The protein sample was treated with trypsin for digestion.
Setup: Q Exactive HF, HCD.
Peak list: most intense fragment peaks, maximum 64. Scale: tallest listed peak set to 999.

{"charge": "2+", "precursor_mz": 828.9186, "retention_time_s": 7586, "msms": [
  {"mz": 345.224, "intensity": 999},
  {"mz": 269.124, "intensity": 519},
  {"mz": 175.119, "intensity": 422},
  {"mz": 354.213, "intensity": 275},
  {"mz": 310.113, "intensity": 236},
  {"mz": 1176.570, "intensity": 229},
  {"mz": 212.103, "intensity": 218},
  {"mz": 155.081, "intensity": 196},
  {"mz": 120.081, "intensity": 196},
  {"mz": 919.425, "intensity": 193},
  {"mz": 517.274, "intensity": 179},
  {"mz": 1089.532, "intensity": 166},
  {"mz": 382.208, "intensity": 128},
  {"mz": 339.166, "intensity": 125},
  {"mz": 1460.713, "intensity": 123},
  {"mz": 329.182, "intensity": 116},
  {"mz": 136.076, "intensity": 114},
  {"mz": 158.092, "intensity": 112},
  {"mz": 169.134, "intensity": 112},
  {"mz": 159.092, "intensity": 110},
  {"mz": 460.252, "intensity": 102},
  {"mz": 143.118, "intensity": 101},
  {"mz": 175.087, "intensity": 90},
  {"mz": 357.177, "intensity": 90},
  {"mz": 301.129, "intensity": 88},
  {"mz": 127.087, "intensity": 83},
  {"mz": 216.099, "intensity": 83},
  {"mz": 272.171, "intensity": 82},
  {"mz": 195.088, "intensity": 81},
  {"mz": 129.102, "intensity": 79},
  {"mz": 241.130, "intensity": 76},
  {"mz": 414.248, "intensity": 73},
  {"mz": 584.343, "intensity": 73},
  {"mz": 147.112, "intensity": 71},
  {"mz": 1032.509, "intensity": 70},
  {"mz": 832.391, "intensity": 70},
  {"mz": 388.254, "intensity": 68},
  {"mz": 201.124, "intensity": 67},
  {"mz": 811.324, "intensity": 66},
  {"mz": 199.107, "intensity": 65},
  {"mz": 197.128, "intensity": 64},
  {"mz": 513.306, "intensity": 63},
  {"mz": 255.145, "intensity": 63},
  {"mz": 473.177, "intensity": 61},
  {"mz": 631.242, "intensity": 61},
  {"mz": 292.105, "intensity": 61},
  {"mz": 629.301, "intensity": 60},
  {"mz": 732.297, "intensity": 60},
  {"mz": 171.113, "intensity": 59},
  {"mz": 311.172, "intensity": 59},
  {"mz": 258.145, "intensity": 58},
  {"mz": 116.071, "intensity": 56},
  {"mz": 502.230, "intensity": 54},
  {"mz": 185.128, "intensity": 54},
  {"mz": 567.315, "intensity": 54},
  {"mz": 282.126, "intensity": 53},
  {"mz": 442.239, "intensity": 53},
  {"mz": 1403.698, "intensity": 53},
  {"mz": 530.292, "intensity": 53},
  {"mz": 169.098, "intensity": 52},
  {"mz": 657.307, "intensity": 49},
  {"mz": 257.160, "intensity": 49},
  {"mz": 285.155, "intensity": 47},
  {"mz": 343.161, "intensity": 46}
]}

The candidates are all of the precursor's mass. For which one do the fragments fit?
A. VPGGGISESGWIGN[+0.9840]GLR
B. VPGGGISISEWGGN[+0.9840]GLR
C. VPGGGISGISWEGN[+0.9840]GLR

C, VPGGGISGISWEGN[+0.9840]GLR. Tally of matched b and y ions: 10 for A, 10 for B and 13 for C.

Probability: 98%
Matched peaks: 345.224 y3, 269.124 PGGG internal, 175.119 y1, 1176.570 y11, 212.103 PGG internal, 155.081 PG internal, 919.425 y8, 517.274 y5, 1089.532 y10, 382.208 PGGGI internal, 1460.713 y15, 158.092 y1-17, 169.134 a2, 159.092 imm. W, 460.252 y4, 143.118 GI-28 internal, 127.087 PG-28 internal, 1032.509 y9, 832.391 y7, 201.124 IS internal, 197.128 b2, 171.113 GI internal, 311.172 b4, 258.145 GIS internal, 442.239 y4-18, 1403.698 y14, 285.155 GGGI internal, 343.161 GN[+0.9840]GL internal